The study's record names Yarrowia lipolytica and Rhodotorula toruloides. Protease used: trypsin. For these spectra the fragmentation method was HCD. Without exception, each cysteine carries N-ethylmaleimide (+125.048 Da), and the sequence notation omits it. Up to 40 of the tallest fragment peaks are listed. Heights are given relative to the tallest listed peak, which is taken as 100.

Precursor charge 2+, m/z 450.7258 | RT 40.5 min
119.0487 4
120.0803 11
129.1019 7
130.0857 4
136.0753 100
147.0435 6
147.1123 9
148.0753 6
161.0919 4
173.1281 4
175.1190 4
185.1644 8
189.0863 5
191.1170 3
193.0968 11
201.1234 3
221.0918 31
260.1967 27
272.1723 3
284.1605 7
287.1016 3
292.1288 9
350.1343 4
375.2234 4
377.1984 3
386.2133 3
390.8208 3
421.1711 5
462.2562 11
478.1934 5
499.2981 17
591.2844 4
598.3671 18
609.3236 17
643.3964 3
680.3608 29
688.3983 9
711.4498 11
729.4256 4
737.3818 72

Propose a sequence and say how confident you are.
* YGAFSDIK (confidence 99%)

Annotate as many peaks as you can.
147.1123  y1
260.1967  y2
375.2234  y3
462.2562  y4
609.3236  y5
680.3608  y6
737.3818  y7
221.0918  b2
292.1288  b3
129.1019  y1-18
130.0857  y1-17
193.0968  a2
350.1343  int FSD
421.1711  int AFSD
120.0803  Imm-F
136.0753  Imm-Y

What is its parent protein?
RHTO0S32e00518g1_1 (RHTO0S_32e00518g, A0A061BIF9, Rhodotorula toruloides), residues 837 to 844; number of other genes with the same peptide: 2.

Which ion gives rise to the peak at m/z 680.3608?
The identity of the m/z 680.3608 peak is y6: the last 6 residues (AFSDIK), charge 1+.

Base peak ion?
m/z 136.0753: Imm-Y, the immonium ion of tyrosine.